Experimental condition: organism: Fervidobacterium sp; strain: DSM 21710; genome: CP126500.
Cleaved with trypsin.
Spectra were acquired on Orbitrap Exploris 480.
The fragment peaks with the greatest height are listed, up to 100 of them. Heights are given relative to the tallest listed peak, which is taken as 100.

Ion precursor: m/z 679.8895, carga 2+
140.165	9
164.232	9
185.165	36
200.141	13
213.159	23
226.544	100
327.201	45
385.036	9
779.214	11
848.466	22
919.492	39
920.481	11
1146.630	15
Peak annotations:
- y7, 848.466
- y8, 919.492
- y10, 1146.630
- b2, 213.159
- b3, 327.201
- a2, 185.165
Match: LVNIALVQEMTK
How sure: 90%
Modified residues: none
Molecular formula: C60H107N15O18S
Theoretical neutral mass: 1357.7639 Da
Intensity explained: 53%
Bonds covered: 4 of 11
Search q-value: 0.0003
Observed mass: 1357.764 Da
Order taken from the database: L1-V2, L6-K12